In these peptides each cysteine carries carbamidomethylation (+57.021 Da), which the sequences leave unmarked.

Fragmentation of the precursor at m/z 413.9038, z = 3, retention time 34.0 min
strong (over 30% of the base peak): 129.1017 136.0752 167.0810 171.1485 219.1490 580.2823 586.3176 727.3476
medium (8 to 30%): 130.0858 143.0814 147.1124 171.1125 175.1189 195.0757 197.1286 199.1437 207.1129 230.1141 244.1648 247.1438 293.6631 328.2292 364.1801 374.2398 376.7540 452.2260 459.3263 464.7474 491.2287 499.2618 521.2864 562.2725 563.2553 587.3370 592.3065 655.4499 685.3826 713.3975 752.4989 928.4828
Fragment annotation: 129.1017 [y1-H2O]; 130.0858 [y1-NH3]; 147.1124 [y1]; 171.1485 [a2]; 199.1437 [b2]; 464.7474 [y9++]; 499.2618 [y4]; 521.2864 [y10++]; 713.3975 [y6]; 928.4828 [y9]
Sequence: VVLGGTTIHNTK
Match probability: 0.90
Monoisotopic mass: 1238.6983 Da | Precursor mass error: -7.0 ppm | Bond coverage: 5 of 11 | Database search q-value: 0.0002 | Order not fixed by the main ion series: G4-T6, T7-I8, H9-T11

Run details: The sample material stems from Cricetulus griseus. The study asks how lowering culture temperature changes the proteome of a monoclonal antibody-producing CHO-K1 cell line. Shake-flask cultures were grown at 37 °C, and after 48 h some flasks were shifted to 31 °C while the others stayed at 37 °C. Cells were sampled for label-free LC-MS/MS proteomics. Conditions of this sample: strain: CHO-K1 (monoclonal antibody producing); material: cells; medium: SFM-II; treatment: temperature shift to 31 °C. Protease used: trypsin. Setup: Orbitrap Eclipse, HCD.